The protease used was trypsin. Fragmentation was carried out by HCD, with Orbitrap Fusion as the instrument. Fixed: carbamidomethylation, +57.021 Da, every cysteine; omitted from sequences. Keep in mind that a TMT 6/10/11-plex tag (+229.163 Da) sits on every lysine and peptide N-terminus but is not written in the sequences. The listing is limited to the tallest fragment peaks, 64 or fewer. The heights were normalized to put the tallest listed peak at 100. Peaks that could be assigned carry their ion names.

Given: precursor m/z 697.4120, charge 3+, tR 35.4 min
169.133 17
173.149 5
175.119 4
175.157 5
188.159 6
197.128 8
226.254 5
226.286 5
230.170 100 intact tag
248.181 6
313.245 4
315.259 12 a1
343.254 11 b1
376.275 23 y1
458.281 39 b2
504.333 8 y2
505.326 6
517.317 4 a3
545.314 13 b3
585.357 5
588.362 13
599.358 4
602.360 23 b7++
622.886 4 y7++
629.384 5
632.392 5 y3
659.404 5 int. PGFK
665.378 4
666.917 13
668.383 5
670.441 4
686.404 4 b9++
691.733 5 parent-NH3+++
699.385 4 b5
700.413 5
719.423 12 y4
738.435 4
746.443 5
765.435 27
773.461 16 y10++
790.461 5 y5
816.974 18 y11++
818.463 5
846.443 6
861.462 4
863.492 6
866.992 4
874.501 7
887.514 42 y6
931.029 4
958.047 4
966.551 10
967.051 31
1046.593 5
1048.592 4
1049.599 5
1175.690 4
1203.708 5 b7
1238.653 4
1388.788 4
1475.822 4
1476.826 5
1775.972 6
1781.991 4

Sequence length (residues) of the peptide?
The peptide has 13 residues.

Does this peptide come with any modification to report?
None to report.

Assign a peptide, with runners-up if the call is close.
IDSPGFKPASQQK [0.99]

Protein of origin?
Tight junction protein 1 (TJP1, Q07157), residues 910 to 922.

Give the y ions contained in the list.
y1, y2, y3, y4, y5, y6, y7, y10 and y11.